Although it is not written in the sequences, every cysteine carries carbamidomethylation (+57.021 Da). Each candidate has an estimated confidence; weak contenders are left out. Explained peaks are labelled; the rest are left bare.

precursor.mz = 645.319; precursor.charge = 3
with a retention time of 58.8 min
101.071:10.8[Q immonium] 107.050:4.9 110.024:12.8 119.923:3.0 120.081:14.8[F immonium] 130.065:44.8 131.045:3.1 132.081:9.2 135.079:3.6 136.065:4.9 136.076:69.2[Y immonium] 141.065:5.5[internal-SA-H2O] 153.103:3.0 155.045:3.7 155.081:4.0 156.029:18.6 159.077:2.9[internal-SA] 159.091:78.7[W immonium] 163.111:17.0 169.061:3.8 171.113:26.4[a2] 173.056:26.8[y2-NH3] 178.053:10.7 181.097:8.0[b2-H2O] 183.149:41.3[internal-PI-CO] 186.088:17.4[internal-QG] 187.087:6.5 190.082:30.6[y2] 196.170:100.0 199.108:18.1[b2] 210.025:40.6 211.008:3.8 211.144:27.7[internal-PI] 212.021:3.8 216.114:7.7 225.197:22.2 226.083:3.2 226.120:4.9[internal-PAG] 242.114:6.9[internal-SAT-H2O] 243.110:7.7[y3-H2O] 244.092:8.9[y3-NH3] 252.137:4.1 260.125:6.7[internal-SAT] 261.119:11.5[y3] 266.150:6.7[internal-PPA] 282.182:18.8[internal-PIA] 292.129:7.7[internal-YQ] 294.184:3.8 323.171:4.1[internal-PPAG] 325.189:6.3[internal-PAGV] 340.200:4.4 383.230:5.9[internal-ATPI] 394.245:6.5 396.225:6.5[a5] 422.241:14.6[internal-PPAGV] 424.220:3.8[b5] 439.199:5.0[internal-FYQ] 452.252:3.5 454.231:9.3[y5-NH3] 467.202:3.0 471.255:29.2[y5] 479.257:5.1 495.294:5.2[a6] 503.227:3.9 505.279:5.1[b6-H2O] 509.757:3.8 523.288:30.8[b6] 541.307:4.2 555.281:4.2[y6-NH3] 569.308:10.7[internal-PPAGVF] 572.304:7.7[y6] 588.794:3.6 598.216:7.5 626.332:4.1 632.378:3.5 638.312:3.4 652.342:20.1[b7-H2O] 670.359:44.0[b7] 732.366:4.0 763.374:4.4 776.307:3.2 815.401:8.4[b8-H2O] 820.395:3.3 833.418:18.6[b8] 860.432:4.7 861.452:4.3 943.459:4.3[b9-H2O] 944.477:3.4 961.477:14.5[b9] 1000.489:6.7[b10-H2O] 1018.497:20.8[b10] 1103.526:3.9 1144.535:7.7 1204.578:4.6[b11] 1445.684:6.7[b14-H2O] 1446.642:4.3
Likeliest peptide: TPPAGVFYQGWSATPIANG, 99%
Modifications: none | Formula: C90H128N22O26 | Monoisotopic mass: 1932.9370 Da | Termini: one end was not made by the enzyme | Residues whose order the peaks leave open: T1-P2, P3-G5, S12-A13, P15-I16, N18-G19

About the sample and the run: The protease here was trypsin. Instrument = Q Exactive; fragmentation = HCD.